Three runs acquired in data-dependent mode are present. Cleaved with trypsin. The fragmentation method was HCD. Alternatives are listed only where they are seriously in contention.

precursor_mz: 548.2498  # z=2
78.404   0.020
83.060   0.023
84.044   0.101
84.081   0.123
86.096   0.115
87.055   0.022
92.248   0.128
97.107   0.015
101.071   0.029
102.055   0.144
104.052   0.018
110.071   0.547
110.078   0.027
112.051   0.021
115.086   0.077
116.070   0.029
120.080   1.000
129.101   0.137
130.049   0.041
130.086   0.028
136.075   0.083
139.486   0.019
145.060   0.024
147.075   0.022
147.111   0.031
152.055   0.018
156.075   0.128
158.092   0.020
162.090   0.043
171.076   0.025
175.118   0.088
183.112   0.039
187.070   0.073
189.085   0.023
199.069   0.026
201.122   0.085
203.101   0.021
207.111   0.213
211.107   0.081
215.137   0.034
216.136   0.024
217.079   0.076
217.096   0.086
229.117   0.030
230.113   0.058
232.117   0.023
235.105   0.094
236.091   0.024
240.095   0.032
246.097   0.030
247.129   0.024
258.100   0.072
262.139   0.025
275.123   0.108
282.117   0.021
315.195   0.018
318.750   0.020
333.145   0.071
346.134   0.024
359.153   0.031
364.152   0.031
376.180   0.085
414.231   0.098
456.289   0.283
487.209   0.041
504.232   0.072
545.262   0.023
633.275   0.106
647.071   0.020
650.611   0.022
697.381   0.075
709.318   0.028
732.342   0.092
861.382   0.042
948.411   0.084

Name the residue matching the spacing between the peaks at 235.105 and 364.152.
Difference 129.047, in line with glutamate (E) (residue mass 129.043).

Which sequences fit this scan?
FSEVEQNDK
Confidence: very strong

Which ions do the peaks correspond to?
84.044 imm E-18; 84.081 imm K-17; 87.055 imm N; 101.071 imm Q; 102.055 imm E; 120.080 imm F; 129.101 y1-18; 130.086 y1-17; 147.111 y1; 207.111 a2; 217.096 b2-18; 235.105 b2; 262.139 y2; 346.134 b3-18; 359.153 y3-17; 364.152 b3; 376.180 y3; 487.209 y4-17; 504.232 y4; 633.275 y5; 732.342 y6; 861.382 y7; 948.411 y8

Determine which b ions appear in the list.
b2 and b3.

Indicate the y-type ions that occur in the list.
y1, y2, y3, y4, y5, y6, y7 and y8.